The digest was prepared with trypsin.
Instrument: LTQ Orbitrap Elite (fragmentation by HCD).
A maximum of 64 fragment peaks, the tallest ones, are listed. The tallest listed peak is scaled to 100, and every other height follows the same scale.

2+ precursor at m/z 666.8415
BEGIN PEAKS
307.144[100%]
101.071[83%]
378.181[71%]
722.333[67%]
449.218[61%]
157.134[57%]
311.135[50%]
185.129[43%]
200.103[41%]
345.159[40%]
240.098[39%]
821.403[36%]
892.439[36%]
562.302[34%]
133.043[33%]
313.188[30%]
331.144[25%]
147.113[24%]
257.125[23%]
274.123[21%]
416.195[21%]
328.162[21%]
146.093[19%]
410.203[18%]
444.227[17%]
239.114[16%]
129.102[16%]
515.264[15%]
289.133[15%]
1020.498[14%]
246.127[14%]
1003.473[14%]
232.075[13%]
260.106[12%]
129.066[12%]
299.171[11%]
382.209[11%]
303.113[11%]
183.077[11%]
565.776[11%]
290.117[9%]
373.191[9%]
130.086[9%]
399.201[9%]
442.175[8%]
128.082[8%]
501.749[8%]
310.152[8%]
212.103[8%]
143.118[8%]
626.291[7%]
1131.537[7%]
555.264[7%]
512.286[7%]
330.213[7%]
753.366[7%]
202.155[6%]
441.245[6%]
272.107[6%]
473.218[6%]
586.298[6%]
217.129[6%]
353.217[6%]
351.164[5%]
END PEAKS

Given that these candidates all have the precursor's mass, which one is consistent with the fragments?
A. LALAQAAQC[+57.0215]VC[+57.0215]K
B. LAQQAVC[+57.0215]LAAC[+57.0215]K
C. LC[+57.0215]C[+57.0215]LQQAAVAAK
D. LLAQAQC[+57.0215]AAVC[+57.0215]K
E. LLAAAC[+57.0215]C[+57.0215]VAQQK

Answer: B
Matching b and y ions: 3 for A, 13 for B, 2 for C, 2 for D and 1 for E.

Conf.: 99%
What each peak is:
  307.144 y2
  101.071 Imm-Q
  378.181 y3
  722.333 y6
  449.218 y4
  157.134 a2
  185.129 b2
  200.103 int. AQ
  345.159 int. C[+57.0215]LA
  821.403 y7
  892.439 y8
  562.302 y5
  133.043 Imm-C(cam)
  313.188 b3
  331.144 int. AVC[+57.0215]
  147.113 y1
  257.125 int. QQ
  274.123 int. C[+57.0215]L
  416.195 int. C[+57.0215]LAA
  328.162 int. AQQ
  444.227 int. AVC[+57.0215]L
  129.102 y1-H2O
  289.133 y2-H2O
  1020.498 y9
  246.127 int. C[+57.0215]L-CO
  1003.473 y9-NH3
  232.075 int. AC[+57.0215]
  260.106 int. VC[+57.0215]
  299.171 int. QAV
  303.113 int. AAC[+57.0215]
  290.117 y2-NH3
  373.191 int. VC[+57.0215]L
  130.086 y1-NH3
  399.201 int. AQQA
  1131.537 y10-NH3
  512.286 b5
  753.366 b7-H2O
  441.245 b4